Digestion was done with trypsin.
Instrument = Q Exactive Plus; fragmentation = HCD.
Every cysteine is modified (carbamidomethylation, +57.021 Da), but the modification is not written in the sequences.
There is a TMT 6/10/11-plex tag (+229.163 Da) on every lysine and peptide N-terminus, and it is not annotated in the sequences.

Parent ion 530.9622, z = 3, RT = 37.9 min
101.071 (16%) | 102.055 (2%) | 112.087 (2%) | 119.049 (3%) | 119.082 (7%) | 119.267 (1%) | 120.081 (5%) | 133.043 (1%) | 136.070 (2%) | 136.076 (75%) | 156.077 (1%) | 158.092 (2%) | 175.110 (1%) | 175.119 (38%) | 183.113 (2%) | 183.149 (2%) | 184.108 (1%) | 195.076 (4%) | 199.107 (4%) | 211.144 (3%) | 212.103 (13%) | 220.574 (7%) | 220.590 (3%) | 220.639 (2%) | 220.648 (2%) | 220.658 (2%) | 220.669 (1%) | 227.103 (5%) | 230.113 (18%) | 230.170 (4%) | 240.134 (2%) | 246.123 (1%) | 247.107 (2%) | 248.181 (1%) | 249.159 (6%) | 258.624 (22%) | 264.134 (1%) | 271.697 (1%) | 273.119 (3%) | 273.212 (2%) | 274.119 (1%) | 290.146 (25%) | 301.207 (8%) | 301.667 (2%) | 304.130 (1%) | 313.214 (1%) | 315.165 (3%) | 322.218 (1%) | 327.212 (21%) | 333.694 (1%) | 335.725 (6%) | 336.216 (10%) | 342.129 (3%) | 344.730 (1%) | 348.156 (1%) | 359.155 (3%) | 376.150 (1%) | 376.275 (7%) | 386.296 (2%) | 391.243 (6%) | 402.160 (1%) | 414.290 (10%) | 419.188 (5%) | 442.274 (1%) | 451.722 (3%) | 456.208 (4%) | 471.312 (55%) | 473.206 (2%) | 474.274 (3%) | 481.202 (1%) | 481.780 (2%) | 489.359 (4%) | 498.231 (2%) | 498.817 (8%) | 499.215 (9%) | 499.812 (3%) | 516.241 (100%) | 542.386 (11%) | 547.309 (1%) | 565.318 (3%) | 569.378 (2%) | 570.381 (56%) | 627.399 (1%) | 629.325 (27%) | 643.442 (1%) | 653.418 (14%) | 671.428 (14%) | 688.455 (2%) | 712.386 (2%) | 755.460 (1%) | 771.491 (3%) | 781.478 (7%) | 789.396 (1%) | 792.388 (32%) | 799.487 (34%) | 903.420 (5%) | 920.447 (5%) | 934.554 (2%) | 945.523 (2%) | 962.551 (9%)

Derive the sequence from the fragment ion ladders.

The neutral mass is 1589.865 Da for the 3+ precursor at m/z 530.9622.

y ions, from the C-terminus, starting at water plus a proton (19.018):
y1 175.119: +156.101 = R
y2 290.146: +115.027 = D
y3 419.188: +129.042 = E
y4 516.241: +97.053 = P
y5 629.325: +113.084 = L/I
y6 792.388: +163.063 = Y
y7 920.447: +128.059 = Q
From the last y ion to the whole peptide (MH+): 670.43 = a gap, left open

In the b series, reading runs from the N-terminus and begins at a proton (1.007):
b1 301.207: +300.200 = A with the terminal +229.16
b2 414.290: +113.083 = L/I
b3 471.312: +57.022 = G
b4 570.381: +99.069 = V
b5 671.428: +101.047 = T
b6 799.487: +128.059 = Q
b7 962.551: +163.064 = Y

matched_peptide = ALGVTQYLPEDR; calculated_mass = 1589.862 Da. The steps do not tell L from I, so the letters chosen there are not shown by the ladders.

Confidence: secure
Identified fragments:
ion	m/z
immonium Q	101.071
immonium E	102.055
immonium R-NH3	112.087
immonium Y	136.076
y1-NH3	158.092
y1	175.119
internal LP-CO	183.149
internal PE-CO	199.107
internal LP	211.144
internal TQ-H2O	212.103
internal PE	227.103
internal TQ	230.113
whole tag	230.170
y4++	258.624
y2-NH3	273.119
a1	273.212
y2	290.146
b1	301.207
y5++	315.165
internal PED	342.129
a2	386.296
y3-NH3	402.160
b2	414.290
y3	419.188
y7-H2O++	451.722
b3	471.312
y4-H2O	498.231
y4-NH3	499.215
y4	516.241
a4	542.386
b4	570.381
y5	629.325
b5-H2O	653.418
b5	671.428
a6	771.491
b6-H2O	781.478
y6	792.388
b6	799.487
y7-NH3	903.420
y7	920.447
a7	934.554
b7-NH3	945.523
b7	962.551